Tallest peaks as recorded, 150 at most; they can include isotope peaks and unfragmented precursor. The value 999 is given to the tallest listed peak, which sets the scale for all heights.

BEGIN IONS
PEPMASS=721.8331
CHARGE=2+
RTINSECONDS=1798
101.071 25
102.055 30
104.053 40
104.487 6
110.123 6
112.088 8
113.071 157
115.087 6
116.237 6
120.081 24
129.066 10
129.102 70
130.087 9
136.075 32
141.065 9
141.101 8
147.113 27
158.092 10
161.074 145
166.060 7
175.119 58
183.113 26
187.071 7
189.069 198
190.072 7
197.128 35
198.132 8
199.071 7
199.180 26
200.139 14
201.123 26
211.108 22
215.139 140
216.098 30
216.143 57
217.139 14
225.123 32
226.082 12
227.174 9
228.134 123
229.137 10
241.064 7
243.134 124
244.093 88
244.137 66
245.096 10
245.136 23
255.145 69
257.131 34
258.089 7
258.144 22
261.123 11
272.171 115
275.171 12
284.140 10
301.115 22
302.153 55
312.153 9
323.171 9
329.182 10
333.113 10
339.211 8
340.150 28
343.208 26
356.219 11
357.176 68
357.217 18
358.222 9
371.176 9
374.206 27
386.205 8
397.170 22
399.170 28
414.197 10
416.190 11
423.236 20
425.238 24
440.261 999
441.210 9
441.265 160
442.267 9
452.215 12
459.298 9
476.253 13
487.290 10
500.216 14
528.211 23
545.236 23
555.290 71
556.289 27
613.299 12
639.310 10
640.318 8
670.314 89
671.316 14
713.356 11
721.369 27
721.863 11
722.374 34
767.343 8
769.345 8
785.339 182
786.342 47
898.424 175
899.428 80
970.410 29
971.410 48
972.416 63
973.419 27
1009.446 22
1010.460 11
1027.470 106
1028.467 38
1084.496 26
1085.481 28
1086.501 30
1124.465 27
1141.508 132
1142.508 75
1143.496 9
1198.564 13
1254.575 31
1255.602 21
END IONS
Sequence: GMLNELDDDPAPR (0.99)
Modified residues: none
Monoisotopic mass: 1441.6507 Da
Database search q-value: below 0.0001
Measured neutral mass: 1441.652 Da
Order taken from the database: G1-M2
Identified fragments: y4+ 440.261 | b2+ 189.069 | y7+ 785.339 | y8+ 898.424 | y4+ isotope 441.265 | a2+ 161.074 | EL-CO internal 215.139 | y10+ 1141.508 | EL internal 243.134 | LN internal 228.134 | y2+ 272.171 | y9+ 1027.470 | y6+ 670.314 | NE internal 244.093 | y8+ isotope 899.428 | y10+ isotope 1142.508 | y5+ 555.290 | y2-NH3+ 255.145 | LNE internal 357.176 | y1+ 175.119 | b3+ 302.153 | y7+ isotope 786.342 | imm M 104.053 | y9+ isotope 1028.467 | EL-H2O internal 225.123 | NE-CO internal 216.098 | imm E 102.055 | b4-NH3+ 399.170 | y5+ isotope 556.289 | y3+ 343.208 | b5-NH3+ 528.211 | b5+ 545.236 | y9-H2O+ 1009.446 | y4-NH3+ 423.236 | LN-CO internal 200.139 | y6+ isotope 671.316 | NE-H2O internal 226.082 | b4+ 416.190 | y1-NH3+ 158.092 | NE internal isotope 245.096 | LN internal isotope 229.137 | b3-H2O+ 284.140 | y4+ 2nd isotope 442.267 | imm R-NH3 112.088 | b2+ isotope 190.072

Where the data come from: Sample source (organism): Salmonella enterica subsp. enterica serovar Cerro. The enzyme used for digestion was trypsin. MS used: Q Exactive.